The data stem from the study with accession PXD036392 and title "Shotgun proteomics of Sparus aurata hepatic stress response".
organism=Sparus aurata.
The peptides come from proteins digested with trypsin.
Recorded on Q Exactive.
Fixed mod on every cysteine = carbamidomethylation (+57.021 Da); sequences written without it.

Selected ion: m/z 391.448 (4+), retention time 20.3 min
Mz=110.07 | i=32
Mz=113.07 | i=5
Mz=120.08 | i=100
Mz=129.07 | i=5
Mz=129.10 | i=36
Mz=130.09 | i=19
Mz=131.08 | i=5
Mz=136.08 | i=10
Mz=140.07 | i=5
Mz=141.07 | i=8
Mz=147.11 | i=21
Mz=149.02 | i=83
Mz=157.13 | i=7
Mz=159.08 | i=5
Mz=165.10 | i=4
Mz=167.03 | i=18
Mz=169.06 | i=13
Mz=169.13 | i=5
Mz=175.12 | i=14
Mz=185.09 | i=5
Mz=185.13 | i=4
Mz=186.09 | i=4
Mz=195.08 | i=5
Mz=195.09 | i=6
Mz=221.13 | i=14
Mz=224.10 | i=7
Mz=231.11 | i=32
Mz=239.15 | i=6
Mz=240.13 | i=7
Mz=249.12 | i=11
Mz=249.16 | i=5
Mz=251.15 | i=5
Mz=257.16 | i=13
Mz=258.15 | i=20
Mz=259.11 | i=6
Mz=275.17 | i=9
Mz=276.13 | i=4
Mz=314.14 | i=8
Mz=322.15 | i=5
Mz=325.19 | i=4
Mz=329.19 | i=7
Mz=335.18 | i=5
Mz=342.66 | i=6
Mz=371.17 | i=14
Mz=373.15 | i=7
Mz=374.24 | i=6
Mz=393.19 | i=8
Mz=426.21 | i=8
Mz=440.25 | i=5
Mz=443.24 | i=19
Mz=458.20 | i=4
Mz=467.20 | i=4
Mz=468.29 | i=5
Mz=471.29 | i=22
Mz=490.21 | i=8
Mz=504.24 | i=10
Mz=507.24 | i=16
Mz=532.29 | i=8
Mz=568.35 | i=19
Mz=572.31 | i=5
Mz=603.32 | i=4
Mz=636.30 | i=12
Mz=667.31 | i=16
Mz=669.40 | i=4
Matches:
1. EGTFQGHHTPPVQK [probable]
PTMs: none
Formula: C69H103N21O21
Explained intensity: 41%
Backbone bonds with an ion: 6 of 13
Protein match: Cytochrome c oxidase subunit 3 (COIII, A0A060VD65)
Residues: 64-77
Observed mass: 1561.763 Da
Residues whose order the peaks leave open: E1-H8
Fragment matches:
147.11  y1
275.17  y2
374.24  y3
471.29  y4
568.35  y5
669.40  y6
129.10  y1-H2O
130.09  y1-NH3
257.16  y2-H2O
258.15  y2-NH3
169.06  b2-H2O
159.08  a2
325.19  int(PVQ)
110.07  immonium H
120.08  immonium F